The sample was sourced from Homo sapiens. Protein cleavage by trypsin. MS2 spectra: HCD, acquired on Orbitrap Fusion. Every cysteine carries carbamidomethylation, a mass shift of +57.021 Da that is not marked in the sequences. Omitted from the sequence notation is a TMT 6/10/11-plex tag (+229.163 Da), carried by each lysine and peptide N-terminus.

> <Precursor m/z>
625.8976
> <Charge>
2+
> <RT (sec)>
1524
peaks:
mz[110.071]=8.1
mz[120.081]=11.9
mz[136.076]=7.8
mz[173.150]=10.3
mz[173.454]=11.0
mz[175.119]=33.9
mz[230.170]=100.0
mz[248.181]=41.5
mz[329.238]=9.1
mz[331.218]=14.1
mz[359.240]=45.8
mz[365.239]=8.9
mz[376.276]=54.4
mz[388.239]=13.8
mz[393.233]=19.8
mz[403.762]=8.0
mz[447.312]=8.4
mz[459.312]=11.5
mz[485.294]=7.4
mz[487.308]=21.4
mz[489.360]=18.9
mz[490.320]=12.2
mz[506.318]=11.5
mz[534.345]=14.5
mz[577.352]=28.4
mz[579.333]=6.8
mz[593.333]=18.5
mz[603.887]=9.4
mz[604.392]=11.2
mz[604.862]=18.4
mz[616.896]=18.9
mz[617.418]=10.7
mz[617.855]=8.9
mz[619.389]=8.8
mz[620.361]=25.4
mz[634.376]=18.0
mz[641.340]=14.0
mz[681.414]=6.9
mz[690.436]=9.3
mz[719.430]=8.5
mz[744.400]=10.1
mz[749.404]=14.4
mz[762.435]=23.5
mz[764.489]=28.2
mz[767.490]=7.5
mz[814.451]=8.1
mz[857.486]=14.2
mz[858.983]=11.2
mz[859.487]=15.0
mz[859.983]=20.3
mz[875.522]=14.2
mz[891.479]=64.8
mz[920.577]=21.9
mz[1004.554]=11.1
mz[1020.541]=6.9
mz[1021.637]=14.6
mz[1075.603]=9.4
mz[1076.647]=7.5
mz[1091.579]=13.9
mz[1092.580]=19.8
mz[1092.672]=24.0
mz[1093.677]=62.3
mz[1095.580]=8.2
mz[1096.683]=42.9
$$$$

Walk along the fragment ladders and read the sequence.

Precursor m/z 625.8976 at 2+ works out to 1249.781 Da neutral mass.

We read the y series from the C-terminus, starting from water plus a proton (19.018):
y1 376.276: +357.258 = K(+229.16)
y2 489.360: +113.084 = L/I
y3 617.418: +128.058 = Q
y4 764.489: +147.071 = F
y 920.577: +156.088 = a gap that may be R, or G + V (this step gives no order)
From the final y ion to the whole peptide (MH+): 330.21 = T with the terminal +229.16

b ladder, read from the N-terminal end, beginning with a proton (1.007):
b1 331.218: +330.211 = T with the terminal +229.16
b2 388.239: +57.021 = G
b3 487.308: +99.069 = V
b4 634.376: +147.068 = F
b5 762.435: +128.059 = Q
b6 875.522: +113.087 = L/I
Step from the last b ion to MH+ less water: 357.26 = K(+229.16)

Answer: the peptide is TGVFQLK, with calculated mass 1249.780 Da. The mass differences alone cannot distinguish L from I.

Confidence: near certain
What each peak is: {"y(1)": 376.276, "y(2)": 489.360, "y(3)": 617.418, "y(4)": 764.489, "y(6)": 920.577, "b(1)": 331.218, "b(2)": 388.239, "b(3)": 487.308, "b(4)": 634.376, "b(5)": 762.435, "b(6)": 875.522, "a(3)": 459.312, "precursor-H2O(2+)": 616.896, "immonium F": 120.081, "intact tag": 230.170}